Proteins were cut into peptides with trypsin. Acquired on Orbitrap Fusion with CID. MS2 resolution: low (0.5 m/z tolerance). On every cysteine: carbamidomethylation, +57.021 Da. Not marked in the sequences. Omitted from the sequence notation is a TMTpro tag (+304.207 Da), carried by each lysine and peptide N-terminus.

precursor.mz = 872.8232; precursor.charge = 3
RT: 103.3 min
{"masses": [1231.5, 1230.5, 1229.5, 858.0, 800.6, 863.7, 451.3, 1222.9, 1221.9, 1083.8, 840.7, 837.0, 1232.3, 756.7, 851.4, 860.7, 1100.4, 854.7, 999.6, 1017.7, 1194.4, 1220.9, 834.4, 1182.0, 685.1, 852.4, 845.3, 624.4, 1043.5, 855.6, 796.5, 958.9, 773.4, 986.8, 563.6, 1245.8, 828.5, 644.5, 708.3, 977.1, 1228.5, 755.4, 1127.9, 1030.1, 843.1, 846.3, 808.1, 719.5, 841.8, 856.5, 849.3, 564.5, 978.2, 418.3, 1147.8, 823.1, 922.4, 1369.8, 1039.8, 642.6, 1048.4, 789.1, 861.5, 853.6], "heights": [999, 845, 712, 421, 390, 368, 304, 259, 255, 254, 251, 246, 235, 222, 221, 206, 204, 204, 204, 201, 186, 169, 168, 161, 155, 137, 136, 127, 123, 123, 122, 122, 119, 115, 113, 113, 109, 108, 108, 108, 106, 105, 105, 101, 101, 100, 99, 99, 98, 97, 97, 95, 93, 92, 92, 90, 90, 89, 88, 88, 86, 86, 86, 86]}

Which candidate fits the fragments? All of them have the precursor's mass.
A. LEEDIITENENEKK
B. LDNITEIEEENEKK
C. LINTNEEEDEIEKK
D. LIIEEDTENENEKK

Candidate D.

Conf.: 99%
Explained peaks:
451.3	y1+
1369.8	y6+
800.6	y8++
858.0	y9++
922.4	y10++
1043.5	y12++
1100.4	y13++
418.3	b1+
644.5	b3+
773.4	b4+
1017.7	b6+
624.4	b8++
1083.8	b13++
755.4	b4-H2O+
999.6	b6-H2O+